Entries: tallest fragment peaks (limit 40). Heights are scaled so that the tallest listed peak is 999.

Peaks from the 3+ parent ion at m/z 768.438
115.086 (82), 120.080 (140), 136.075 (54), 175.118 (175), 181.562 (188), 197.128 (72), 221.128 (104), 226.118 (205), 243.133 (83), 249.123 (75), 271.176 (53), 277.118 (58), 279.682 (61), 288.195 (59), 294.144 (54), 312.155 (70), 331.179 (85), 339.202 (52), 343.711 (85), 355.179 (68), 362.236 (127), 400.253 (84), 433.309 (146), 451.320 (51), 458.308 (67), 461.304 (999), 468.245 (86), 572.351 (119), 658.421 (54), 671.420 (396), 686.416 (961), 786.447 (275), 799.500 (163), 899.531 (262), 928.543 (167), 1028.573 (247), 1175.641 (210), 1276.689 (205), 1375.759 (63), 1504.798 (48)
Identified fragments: 175.118 -> y1 | 458.308 -> y4 | 572.351 -> y5 | 671.420 -> y6 | 786.447 -> y7 | 899.531 -> y8 | 1028.573 -> y9 | 1175.641 -> y10 | 1276.689 -> y11 | 1375.759 -> y12 | 1504.798 -> y13 | 362.236 -> b1 | 461.304 -> b2 | 686.416 -> b4 | 799.500 -> b5 | 928.543 -> b6 | 271.176 -> y2-NH3 | 433.309 -> a2 | 658.421 -> a4 | 197.128 -> int. VP | 221.128 -> int. TF-CO | 226.118 -> int. PQ | 243.133 -> int. IE | 249.123 -> int. TF | 277.118 -> int. FE | 339.202 -> int. PQI | 468.245 -> int. PQIE | 120.080 -> imm(F)
Putative peptide: (tmtpro)-GVPQIEVTFEIDVNGILR
Chance of being right: 99%
Explained intensity: 86%
Cleavages seen: 14 of 17
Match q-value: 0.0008
Protein match: Endoplasmic reticulum chaperone BiP (HSPA5, P11021)
Location: 493-510
Taxon: Homo sapiens
Neutral mass: 2302.292 Da

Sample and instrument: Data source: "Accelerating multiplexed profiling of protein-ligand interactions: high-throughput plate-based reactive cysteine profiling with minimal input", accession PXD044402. Sample from Homo sapiens. Recorded for this sample: strain: HEK293T; material: cell lysate; extract: DBIA-labelled cysteine peptides, streptavidin enrichment. The proteins underwent trypsin digestion. How were the spectra acquired? On Orbitrap Eclipse, using HCD.